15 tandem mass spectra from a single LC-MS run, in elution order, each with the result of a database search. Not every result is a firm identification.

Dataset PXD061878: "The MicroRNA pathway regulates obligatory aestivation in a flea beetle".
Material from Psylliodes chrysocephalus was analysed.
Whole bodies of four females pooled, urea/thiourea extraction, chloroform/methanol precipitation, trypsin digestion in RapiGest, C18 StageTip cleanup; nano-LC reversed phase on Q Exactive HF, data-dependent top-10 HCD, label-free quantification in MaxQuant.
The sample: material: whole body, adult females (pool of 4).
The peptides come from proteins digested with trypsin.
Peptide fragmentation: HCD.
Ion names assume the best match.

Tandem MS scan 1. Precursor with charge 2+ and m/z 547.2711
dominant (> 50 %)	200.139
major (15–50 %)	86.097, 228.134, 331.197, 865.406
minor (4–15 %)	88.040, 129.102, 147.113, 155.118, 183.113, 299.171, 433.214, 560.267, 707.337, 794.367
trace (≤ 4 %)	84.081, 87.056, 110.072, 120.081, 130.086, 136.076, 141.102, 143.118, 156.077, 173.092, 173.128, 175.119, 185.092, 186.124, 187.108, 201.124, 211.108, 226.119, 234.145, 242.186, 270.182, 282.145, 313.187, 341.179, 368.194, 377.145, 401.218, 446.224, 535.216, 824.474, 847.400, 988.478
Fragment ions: {"147.11": "y1", "234.15": "y2", "331.20": "y3", "446.22": "y4", "560.27": "y6", "707.34": "y7", "794.37": "y8", "865.41": "y9", "228.13": "b2", "299.17": "b3", "129.10": "y1-18", "130.09": "y1-17", "313.19": "y3-18", "847.40": "y9-18", "211.11": "b2-17", "282.15": "b3-17", "368.19": "b4-18", "87.06": "a1", "200.14": "a2", "185.09": "int. PS", "377.15": "int. FGGD", "84.08": "immonium K-17", "86.10": "immonium L/I", "88.04": "immonium D", "120.08": "immonium F"}
Ranking: {"NIASFGGDPSK as its M+1 isotope": "high"}
Theoretical neutral mass: 1091.5247 Da
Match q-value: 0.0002

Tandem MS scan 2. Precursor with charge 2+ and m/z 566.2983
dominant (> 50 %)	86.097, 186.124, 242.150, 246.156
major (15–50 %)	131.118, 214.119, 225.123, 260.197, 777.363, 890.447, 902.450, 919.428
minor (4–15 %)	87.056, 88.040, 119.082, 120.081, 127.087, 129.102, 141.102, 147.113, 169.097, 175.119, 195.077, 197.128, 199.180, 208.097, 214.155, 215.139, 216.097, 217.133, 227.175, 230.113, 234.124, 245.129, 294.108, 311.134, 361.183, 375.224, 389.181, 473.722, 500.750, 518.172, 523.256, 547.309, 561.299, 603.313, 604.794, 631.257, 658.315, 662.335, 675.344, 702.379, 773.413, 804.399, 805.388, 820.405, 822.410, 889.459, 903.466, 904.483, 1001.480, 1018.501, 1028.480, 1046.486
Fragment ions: {"147.11": "y1", "260.20": "y2", "375.22": "y3", "547.31": "y5", "662.34": "y6", "777.36": "y7", "389.18": "y7^2", "890.45": "y8", "1018.50": "y9", "242.15": "b2", "129.10": "y1-18", "1001.48": "y9-17", "500.75": "y9-18^2", "225.12": "b2-17", "214.16": "a2", "86.10": "immonium L/I", "88.04": "immonium D"}
Ranking: {"IQIDN[Deamidated]TADIK": "high"}
Theoretical neutral mass: 1130.5819 Da
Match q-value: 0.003
Protein match: Uncharacterized protein (PSYICH_LOCUS1702, A0A9P0CBI3)

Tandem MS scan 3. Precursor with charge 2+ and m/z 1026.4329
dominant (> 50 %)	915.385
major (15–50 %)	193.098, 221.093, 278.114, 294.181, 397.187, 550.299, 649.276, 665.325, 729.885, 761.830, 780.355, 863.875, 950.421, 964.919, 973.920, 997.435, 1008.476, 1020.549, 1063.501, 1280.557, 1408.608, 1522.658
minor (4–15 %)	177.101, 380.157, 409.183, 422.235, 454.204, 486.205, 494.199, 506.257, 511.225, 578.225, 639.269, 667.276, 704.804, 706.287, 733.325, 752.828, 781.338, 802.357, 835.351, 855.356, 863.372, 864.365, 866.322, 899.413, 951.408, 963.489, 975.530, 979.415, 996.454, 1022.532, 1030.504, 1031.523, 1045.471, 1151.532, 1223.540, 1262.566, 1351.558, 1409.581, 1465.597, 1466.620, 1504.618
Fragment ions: nothing assigned
Ranking: unassigned

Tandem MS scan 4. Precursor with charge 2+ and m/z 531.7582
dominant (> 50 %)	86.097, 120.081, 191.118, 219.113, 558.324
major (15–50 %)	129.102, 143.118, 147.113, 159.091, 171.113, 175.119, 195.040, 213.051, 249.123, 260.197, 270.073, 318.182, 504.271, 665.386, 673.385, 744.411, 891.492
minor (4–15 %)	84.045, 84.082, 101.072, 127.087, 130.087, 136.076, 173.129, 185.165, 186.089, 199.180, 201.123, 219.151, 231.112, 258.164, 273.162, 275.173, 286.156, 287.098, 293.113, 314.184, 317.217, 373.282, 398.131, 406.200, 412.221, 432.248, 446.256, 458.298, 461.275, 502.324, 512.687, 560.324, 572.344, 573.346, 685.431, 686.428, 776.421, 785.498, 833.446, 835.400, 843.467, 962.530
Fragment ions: {"147.11": "y1", "260.20": "y2", "373.28": "y3", "502.32": "y4", "665.39": "y5", "213.05": "b2", "270.07": "b3", "398.13": "b4", "129.10": "y1-18", "130.09": "y1-17", "776.42": "y6-17", "833.45": "y7-17", "195.04": "b2-18", "406.20": "int. YEI", "84.05": "immonium E-18", "84.08": "immonium K-17", "86.10": "immonium L/I", "101.07": "immonium Q", "136.08": "immonium Y"}
Ranking: {"DN[Ammonia-loss]GQYEIIK": "low", "DNGQ[Ammonia-loss]YEIIK": "very low"}

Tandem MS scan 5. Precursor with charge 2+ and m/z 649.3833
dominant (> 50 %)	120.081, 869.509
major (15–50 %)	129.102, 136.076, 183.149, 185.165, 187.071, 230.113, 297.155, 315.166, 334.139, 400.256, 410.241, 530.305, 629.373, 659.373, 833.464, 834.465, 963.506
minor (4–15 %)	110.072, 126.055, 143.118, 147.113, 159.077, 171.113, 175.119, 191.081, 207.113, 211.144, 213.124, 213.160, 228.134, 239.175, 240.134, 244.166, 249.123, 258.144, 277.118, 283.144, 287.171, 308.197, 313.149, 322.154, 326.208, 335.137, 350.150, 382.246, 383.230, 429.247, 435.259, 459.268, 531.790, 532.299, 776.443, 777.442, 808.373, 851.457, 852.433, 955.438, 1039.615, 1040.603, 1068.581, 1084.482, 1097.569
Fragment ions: {"147.11": "y1", "659.37": "y6", "869.51": "y8", "435.26": "y8^2", "1039.62": "y10", "258.14": "b3", "315.17": "b4", "129.10": "y1-18", "240.13": "b3-18", "297.16": "b4-18", "410.24": "b5-18", "287.17": "a4", "308.20": "int. PLP", "313.15": "int. PNT"}
Ranking: {"GSIGLPLPNTTVK as its M+1 isotope": "medium"}

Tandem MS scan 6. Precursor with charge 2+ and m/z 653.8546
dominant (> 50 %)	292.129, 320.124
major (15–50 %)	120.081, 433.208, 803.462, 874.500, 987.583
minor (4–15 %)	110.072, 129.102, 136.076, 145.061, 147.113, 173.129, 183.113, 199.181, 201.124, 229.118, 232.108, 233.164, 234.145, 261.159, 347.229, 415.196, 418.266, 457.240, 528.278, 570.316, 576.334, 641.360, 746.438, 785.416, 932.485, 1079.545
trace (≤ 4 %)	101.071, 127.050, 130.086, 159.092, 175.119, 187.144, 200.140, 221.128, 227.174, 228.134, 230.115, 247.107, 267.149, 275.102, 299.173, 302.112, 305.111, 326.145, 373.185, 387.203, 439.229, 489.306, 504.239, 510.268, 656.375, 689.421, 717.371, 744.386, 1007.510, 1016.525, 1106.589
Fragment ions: {"147.11": "y1", "234.15": "y2", "347.23": "y3", "418.27": "y4", "489.31": "y5", "576.33": "y6", "689.42": "y7", "746.44": "y8", "803.46": "y9", "874.50": "y10", "987.58": "y11", "320.12": "b2", "433.21": "b3", "129.10": "y1-18", "130.09": "y1-17", "302.11": "b2-18", "415.20": "b3-18", "145.06": "a1", "292.13": "a2", "173.13": "int. IS-28", "183.11": "int. IS-18", "201.12": "int. IS", "228.13": "int. GGI", "230.12": "int. SAA", "233.16": "int. FL-28", "261.16": "int. FL", "299.17": "int. LAGG", "120.08": "immonium F"}
Ranking: {"[Carbamidomethyl]-DFLAGGISAAISK": "low", "D[Carbamidomethyl]FLAGGISAAISK": "very low"}

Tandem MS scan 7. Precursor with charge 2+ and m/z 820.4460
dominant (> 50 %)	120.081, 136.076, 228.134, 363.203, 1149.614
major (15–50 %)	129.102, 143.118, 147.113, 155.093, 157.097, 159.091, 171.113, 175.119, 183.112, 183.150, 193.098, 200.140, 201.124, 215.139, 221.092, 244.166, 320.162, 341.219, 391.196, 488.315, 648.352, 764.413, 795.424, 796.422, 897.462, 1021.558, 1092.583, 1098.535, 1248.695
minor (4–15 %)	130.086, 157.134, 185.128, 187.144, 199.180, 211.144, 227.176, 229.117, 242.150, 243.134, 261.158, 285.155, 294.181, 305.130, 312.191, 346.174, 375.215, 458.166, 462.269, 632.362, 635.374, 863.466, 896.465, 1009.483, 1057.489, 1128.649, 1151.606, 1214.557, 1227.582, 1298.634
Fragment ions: {"147.11": "y1", "488.32": "y4", "635.37": "y5", "764.41": "y6", "1021.56": "y9", "1092.58": "y10", "1149.61": "y11", "1248.70": "y12", "171.11": "b2", "228.13": "b3", "391.20": "b4", "129.10": "y1-18", "130.09": "y1-17", "143.12": "a2", "200.14": "a3", "363.20": "a4", "157.10": "int. VG", "183.11": "int. TV-18", "193.10": "int. GY-28", "199.18": "int. IL-28", "201.12": "int. TV", "221.09": "int. GY", "227.18": "int. IL", "229.12": "int. VE", "261.16": "int. FI", "285.16": "int. VGAG", "320.16": "int. VGY", "120.08": "immonium F", "136.08": "immonium Y"}
Ranking: {"AVGYVGAGTVEFILDK as its M+1 isotope": "high"}
Theoretical neutral mass: 1637.8665 Da
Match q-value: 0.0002
Protein match: Methylcrotonoyl-CoA carboxylase subunit alpha, mitochondrial (PSYICH_LOCUS3773, A0A9P0G5B5)

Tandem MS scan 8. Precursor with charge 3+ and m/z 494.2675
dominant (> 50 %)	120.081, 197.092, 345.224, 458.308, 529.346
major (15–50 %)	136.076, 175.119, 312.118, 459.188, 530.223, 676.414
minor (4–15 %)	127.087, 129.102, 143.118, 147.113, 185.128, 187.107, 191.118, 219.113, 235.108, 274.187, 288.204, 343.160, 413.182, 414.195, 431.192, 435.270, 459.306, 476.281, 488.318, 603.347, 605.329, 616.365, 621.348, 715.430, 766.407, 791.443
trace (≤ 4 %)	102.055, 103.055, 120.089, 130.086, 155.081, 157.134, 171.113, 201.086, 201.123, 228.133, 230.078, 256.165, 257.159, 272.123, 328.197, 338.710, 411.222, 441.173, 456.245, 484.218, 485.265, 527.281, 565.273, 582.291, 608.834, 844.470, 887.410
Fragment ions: {"175.12": "y1", "288.20": "y2", "476.28": "y4", "605.33": "y5", "230.08": "b2", "343.16": "b3", "414.20": "b4", "527.28": "b5", "616.37": "y11-18^2", "102.06": "immonium E", "136.08": "immonium Y"}
Ranking: {"NDIALAYLETSLR as its M+2 isotope": "medium"}

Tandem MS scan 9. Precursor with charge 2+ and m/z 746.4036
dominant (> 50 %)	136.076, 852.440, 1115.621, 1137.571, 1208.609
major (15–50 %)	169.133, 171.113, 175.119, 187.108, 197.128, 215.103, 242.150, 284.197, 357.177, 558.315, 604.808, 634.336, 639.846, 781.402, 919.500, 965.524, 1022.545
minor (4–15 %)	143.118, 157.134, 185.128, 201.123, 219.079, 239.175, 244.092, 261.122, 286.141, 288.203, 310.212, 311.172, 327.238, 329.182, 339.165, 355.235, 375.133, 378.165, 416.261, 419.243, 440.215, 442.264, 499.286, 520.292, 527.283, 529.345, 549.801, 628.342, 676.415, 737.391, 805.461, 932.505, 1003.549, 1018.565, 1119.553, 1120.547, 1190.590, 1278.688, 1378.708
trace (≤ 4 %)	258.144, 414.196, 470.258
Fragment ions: {"175.12": "y1", "288.20": "y2", "419.24": "y3", "520.29": "y4", "634.34": "y5", "781.40": "y6", "852.44": "y7", "965.52": "y8", "1022.55": "y9", "1137.57": "y10", "1208.61": "y11", "604.81": "y11^2", "1378.71": "y13", "171.11": "b2", "284.20": "b3", "355.24": "b4", "470.26": "b5", "527.28": "b6", "1119.55": "y10-18", "1120.55": "y10-17", "1190.59": "y11-18", "143.12": "a2", "327.24": "a4", "442.26": "a5", "499.29": "a6", "737.39": "p-18^2", "157.13": "int. IA-28", "185.13": "int. IA", "242.15": "int. GIA", "244.09": "int. AN[Deamidated]G", "286.14": "int. N[Deamidated]GL", "357.18": "int. GIAN[Deamidated]"}
Ranking: {"IGIAN[Deamidated]GLAFNTMLR": "high"}
Theoretical neutral mass: 1490.7915 Da
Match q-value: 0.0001
Protein match: Regucalcin (PSYICH_LOCUS7004, A0A9P0CTA7)

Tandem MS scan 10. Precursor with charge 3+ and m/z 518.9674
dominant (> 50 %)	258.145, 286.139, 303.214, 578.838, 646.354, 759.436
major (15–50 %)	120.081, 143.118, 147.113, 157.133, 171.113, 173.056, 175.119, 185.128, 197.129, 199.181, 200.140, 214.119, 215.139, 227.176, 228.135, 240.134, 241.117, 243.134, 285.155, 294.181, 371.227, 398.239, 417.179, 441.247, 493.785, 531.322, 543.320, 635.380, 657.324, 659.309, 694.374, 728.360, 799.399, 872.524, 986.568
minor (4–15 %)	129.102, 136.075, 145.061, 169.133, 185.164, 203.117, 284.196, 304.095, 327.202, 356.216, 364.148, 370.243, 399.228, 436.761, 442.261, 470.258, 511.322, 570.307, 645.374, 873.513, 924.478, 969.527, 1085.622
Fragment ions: {"175.12": "y1", "303.21": "y2", "531.32": "y4", "646.35": "y5", "759.44": "y6", "872.52": "y7", "436.76": "y7^2", "986.57": "y8", "493.79": "y8^2", "1085.62": "y9", "543.32": "y9^2", "578.84": "y10^2", "635.38": "y11^2", "173.06": "b2", "286.14": "b3", "399.23": "b4", "470.26": "b5", "969.53": "y8-17", "145.06": "a2", "258.15": "a3", "371.23": "a4", "143.12": "int. GL-28", "157.13": "int. LA-28", "171.11": "int. GL", "185.13": "int. LA", "199.18": "int. LL-28", "200.14": "int. NI-28", "214.12": "int. VN", "227.18": "int. LL", "228.14": "int. NI", "284.20": "int. GLL", "285.16": "int. AVN", "327.20": "int. VNI", "398.24": "int. LAVN"}
Ranking: {"N[Deamidated]GLLAVNILDIDKR": "fairly high"}
Theoretical neutral mass: 1553.8777 Da
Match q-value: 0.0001
Protein match: Uncharacterized protein (PSYICH_LOCUS5550, A0A9P0GCF3)

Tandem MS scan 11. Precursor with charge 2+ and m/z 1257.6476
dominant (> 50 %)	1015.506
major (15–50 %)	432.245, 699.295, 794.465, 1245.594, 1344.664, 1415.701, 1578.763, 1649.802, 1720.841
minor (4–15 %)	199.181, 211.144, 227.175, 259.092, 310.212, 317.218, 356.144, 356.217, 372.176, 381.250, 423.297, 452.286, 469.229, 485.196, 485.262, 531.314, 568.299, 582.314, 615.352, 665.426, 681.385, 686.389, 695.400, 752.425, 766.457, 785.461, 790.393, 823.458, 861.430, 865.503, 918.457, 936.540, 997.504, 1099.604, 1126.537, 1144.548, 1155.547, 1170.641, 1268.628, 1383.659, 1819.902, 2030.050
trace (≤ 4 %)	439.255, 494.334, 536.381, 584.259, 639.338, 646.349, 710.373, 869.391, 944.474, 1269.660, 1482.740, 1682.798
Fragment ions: {"317.22": "y3", "432.25": "y4", "531.31": "y5", "790.39": "y8", "861.43": "y9", "918.46": "y10", "1015.51": "y11", "1144.55": "y12", "1245.59": "y13", "1344.66": "y14", "1415.70": "y15", "1578.76": "y16", "1649.80": "y17", "1720.84": "y18", "1819.90": "y19", "2030.05": "y21", "227.18": "b2", "356.22": "b3", "485.26": "b4", "582.31": "b5", "695.40": "b6", "794.47": "b7", "865.50": "b8", "936.54": "b9", "1099.60": "b10", "1170.64": "b11", "997.50": "y11-18", "1126.54": "y12-18", "199.18": "a2", "211.14": "int. PL", "259.09": "int. EE", "310.21": "int. PLV", "356.14": "int. EEP", "372.18": "int. IEE", "381.25": "int. PLVA", "439.26": "int. EPLV", "452.29": "int. PLVAA", "469.23": "int. IEEP", "485.20": "int. PGAGSD", "615.35": "int. PLVAAY"}
Ranking: {"LIEEPLVAAYAVTEPGAGSDVN[Deamidated]GLK": "high"}
Theoretical neutral mass: 2513.2901 Da
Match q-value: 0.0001
Protein match: Medium-chain specific acyl-CoA dehydrogenase, mitochondrial (PSYICH_LOCUS7886, A0A9P0G9H5)

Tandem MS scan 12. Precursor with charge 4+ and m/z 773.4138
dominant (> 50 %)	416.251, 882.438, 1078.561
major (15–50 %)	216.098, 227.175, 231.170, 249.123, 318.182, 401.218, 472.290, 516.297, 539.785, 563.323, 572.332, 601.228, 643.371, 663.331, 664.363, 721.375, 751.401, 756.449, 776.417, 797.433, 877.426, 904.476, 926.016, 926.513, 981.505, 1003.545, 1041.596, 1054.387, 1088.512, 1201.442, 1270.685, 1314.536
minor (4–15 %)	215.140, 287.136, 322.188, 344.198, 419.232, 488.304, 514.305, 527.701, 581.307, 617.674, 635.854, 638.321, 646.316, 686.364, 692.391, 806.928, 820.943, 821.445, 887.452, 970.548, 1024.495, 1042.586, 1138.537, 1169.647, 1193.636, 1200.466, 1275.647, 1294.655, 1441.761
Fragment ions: {"416.25": "y4", "563.32": "y5", "664.36": "y6", "751.40": "y7", "882.44": "y8", "981.51": "y9", "1078.56": "y10", "539.79": "y10^2", "318.18": "b3", "419.23": "b4", "581.31": "y11-18^2", "1275.65": "y12-18", "638.32": "y12-18^2", "401.22": "b4-18", "514.31": "b5-18", "797.43": "b15-18^2", "287.14": "int. ANT"}
Ranking: {"AVFTLTLQHPVGFEAIANTPVMSTFPTAK as its M+2 isotope": "fairly high"}
Theoretical neutral mass: 3087.6103 Da
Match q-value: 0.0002
Protein match: Aminopeptidase (PSYICH_LOCUS13105, A0A9P0D703)

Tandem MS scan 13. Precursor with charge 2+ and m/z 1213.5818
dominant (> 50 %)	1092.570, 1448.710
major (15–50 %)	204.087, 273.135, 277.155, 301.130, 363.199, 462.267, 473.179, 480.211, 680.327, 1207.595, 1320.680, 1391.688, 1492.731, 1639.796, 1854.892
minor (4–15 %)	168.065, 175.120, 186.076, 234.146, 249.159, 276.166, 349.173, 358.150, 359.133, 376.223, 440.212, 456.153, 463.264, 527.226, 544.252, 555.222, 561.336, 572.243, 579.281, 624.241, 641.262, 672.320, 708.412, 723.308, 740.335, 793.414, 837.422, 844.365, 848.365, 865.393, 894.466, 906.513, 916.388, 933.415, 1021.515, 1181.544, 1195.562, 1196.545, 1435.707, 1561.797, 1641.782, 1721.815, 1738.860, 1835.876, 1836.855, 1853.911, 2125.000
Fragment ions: {"234.15": "y2", "349.17": "y3", "480.21": "y4", "579.28": "y5", "680.33": "y6", "793.41": "y7", "1021.52": "y9", "1181.54": "y10", "1391.69": "y12", "1448.71": "y13", "1561.80": "y14", "1721.82": "y15", "1835.88": "y16", "277.16": "b2", "376.22": "b3", "865.39": "b7", "848.37": "b7-17", "249.16": "a2"}
Ranking: {"YLVSQNC[Carbamidomethyl]IGPLC[Carbamidomethyl]DLLTVMDSK": "fairly high"}
Theoretical neutral mass: 2425.1691 Da
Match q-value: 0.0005
Protein match: Importin subunit alpha (PSYICH_LOCUS14783, A0A9P0GI08)

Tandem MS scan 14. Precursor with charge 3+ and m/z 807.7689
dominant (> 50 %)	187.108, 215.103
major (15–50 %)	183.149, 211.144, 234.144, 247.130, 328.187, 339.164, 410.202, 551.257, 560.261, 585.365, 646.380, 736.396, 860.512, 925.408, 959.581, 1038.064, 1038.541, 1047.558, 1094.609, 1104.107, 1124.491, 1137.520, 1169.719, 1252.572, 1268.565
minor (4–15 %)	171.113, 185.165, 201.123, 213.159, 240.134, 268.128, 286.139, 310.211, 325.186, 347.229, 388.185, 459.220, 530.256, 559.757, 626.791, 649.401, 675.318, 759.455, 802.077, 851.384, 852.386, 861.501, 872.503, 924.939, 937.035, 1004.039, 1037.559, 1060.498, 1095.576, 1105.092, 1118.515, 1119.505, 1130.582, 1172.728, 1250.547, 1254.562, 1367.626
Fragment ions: {"234.14": "y2", "347.23": "y3", "646.38": "y6", "759.46": "y7", "860.51": "y8", "959.58": "y9", "1169.72": "y11", "585.37": "y11^2", "649.40": "y12^2", "1004.04": "y18^2", "1047.56": "y19^2", "1104.11": "y20^2", "215.10": "b2", "328.19": "b3", "530.26": "b5", "1124.49": "b10", "1252.57": "b11", "626.79": "b11^2", "675.32": "b12^2", "1038.54": "y19-18^2", "1095.58": "y20-17^2", "187.11": "a2", "802.08": "p-17^3", "171.11": "int. IG", "183.15": "int. PL-28", "185.17": "int. VL-28", "201.12": "int. LS", "211.14": "int. PL", "213.16": "int. VL", "310.21": "int. PLV"}
Ranking: {"DVLSDAQEMLKPLVTIGLEISK, carrying a sodium ion in place of a proton (+21.982 Da) at an undetermined site": "fairly high"}
Protein match: phosphoglucomutase (alpha-D-glucose-1,6-bisphosphate-dependent) (PSYICH_LOCUS15297, A0A9P0GIZ6)

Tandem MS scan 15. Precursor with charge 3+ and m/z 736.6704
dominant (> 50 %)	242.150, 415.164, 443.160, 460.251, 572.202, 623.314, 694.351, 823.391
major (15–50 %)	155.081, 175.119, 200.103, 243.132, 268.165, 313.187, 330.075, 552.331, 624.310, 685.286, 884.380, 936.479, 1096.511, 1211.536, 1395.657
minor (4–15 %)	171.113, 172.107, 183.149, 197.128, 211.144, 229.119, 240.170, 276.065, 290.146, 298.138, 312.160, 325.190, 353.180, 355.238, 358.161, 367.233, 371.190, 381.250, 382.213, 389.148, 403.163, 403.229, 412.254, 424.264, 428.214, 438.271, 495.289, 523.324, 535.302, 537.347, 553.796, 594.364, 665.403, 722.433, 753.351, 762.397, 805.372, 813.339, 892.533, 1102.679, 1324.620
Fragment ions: {"175.12": "y1", "290.15": "y2", "403.23": "y3", "460.25": "y4", "623.31": "y5", "312.16": "y5^2", "694.35": "y6", "823.39": "y7", "936.48": "y8", "1096.51": "y9", "1211.54": "y10", "1324.62": "y11", "1395.66": "y12", "330.08": "b3", "443.16": "b4", "572.20": "b5", "685.29": "b6", "813.34": "b7", "884.38": "b8", "753.35": "y13-18^2", "415.16": "a4", "171.11": "int. GL", "172.11": "int. QA-28", "200.10": "int. QA", "229.12": "int. DL", "242.15": "int. LQ", "243.13": "int. LE", "276.07": "int. DC[Carbamidomethyl]", "313.19": "int. LQA", "353.18": "int. ELQ-18", "358.16": "int. DLE", "371.19": "int. ELQ", "389.15": "int. LDC[Carbamidomethyl]", "403.16": "int. C[Carbamidomethyl]LE", "428.21": "int. QALD"}
Ranking: {"C[Pyro-carbamidomethyl]ADLELQALDC[Carbamidomethyl]LEAYGLDR": "medium"}